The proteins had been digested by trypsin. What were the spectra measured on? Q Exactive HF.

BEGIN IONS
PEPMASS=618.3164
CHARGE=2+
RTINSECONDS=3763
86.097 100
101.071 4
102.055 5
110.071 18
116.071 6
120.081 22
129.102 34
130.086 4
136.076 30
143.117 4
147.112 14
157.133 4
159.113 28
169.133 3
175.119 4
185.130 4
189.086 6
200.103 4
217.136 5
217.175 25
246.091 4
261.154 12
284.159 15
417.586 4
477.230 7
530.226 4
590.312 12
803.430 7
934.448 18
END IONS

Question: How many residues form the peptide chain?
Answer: The peptide has 11 residues.

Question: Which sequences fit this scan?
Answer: STIMNVLTDNK
P(correct): 99%

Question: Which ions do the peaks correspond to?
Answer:
86.097  imm(L/I)
129.102  y1-H2O+
130.086  y1-NH3+
147.112  y1+
189.086  b2+
246.091  MN internal
261.154  y2+
284.159  b3-H2O+
477.230  y4+
530.226  b5-NH3+
590.312  y5+
803.430  y7+
934.448  y8+

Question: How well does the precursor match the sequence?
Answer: We calculate m/z 618.3186, so the error is -3.6 ppm.

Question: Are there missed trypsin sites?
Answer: Missed cleavages: none.

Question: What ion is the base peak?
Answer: Ion imm(L/I) is the peak at m/z 86.097: the immonium ion of leucine or isoleucine.